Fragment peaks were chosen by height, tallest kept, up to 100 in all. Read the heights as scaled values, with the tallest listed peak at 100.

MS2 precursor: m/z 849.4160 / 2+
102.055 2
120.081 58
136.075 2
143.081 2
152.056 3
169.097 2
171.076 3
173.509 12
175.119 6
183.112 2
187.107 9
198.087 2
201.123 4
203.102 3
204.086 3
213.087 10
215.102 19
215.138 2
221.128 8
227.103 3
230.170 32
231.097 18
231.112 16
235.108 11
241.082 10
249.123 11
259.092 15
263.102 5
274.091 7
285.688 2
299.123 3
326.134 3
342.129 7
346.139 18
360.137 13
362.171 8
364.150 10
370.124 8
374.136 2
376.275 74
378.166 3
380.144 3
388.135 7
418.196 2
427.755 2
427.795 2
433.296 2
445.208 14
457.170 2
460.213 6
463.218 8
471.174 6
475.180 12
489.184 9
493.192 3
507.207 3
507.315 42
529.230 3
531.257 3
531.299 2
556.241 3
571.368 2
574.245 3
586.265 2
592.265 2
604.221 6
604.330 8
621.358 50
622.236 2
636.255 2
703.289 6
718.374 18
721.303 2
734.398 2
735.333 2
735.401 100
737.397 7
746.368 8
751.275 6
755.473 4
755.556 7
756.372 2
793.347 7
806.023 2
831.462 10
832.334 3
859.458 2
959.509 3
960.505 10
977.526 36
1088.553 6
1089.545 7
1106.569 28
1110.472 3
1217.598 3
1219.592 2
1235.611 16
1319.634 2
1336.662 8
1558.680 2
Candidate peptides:
* VDFTEEEINNMK[TMT6plex], 99%
Bonds covered: 9 of 11
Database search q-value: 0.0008
Species: Homo sapiens
Measured neutral mass: 1696.817 Da
Residues the ladder does not order: V1-D2, E7-I8
Interpreted peaks: 102.055 (imm. E); 120.081 (imm. F); 187.107 (a(2)); 203.102 (int TE-CO); 213.087 (int TE-H2O); 215.102 (b(2)); 221.128 (int FT-CO); 230.170 (whole tag); 231.097 (int TE); 231.112 (int FT-H2O); 235.108 (int DF-CO); 241.082 (int EE-H2O); 249.123 (int FT); 259.092 (int EE); 263.102 (int DF); 342.129 (int TEE-H2O); 346.139 (int DFT-H2O); 360.137 (int TEE); 362.171 (b(3)); 364.150 (int DFT); 370.124 (int EEE-H2O); 376.275 (y(1)); 378.166 (int FTE); 388.135 (int EEE); 445.208 (b(4)-H2O); 463.218 (b(4)); 489.184 (int TEEE); 493.192 (int DFTE); 507.207 (int FTEE); 507.315 (y(2)); 574.245 (b(5)-H2O); 592.265 (b(5)); 604.330 (y(3)-NH3); 621.358 (y(3)); 703.289 (b(6)-H2O); 718.374 (y(4)-NH3); 721.303 (b(6)); 735.401 (y(4)); 831.462 (y(5)-NH3); 832.334 (b(7)-H2O); 959.509 (y(6)-H2O); 960.505 (y(6)-NH3); 977.526 (y(6)); 1088.553 (y(7)-H2O); 1089.545 (y(7)-NH3); 1106.569 (y(7)); 1217.598 (y(8)-H2O); 1235.611 (y(8)); 1319.634 (y(9)-NH3); 1336.662 (y(9))

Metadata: Sample from Homo sapiens. Recorded for this sample: material: pituitary tumour tissue; clinical group: non-functioning pituitary tumour; extract: TiO2 phosphopeptide enrichment; tmt channels: non-invasive/non-recurrent (126), invasive (127, 129), recurrent (130); fraction: bRPLC fraction 5. The proteins underwent trypsin digestion. Peptides were fragmented with HCD and the spectra were recorded on LTQ Orbitrap.